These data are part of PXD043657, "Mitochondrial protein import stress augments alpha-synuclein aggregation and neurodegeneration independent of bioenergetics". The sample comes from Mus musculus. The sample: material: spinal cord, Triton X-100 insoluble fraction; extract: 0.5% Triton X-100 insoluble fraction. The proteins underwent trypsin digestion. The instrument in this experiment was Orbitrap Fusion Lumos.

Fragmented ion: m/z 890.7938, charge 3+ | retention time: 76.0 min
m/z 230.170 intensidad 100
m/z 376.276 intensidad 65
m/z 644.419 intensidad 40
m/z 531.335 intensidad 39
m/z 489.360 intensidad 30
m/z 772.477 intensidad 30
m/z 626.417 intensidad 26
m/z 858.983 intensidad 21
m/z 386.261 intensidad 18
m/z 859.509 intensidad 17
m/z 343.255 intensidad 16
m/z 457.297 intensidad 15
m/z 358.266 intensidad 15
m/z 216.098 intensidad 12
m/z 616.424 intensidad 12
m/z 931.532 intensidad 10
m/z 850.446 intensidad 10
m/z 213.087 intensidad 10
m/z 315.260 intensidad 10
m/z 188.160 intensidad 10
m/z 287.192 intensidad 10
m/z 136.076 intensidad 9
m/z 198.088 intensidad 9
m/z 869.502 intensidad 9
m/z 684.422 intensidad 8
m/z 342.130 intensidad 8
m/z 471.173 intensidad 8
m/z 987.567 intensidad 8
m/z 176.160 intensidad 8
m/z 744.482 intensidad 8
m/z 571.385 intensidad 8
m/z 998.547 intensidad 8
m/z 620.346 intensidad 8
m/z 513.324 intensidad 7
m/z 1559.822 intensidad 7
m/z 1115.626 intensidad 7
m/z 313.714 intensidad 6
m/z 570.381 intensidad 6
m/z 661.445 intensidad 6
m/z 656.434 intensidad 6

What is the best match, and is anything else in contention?
(tmt)-ITSLQSQQSPDEEENEHLK(tmt), 99%

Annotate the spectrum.
QS-H2O internal (198.09), PD internal (213.09), QS internal (216.10), cleaved tag (230.17), y3++ (313.71), a1 (315.26), PDE internal (342.13), b1 (343.26), y1-H2O (358.27), y1 (376.28), PDEE internal (471.17), y2 (489.36), b3-H2O (513.32), b3 (531.34), a4 (616.42), y3 (626.42), b4 (644.42), a5 (744.48), b5 (772.48), b6 (859.51), y5 (869.50), b7 (987.57), y6 (998.55), b8 (1115.63)

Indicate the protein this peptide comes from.
Cerebellar degeneration-related protein 2 (Cdr2, P97817), residues 180 to 198.

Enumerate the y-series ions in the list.
y1, y2, y3, y5 and y6.

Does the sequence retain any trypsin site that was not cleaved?
There are none.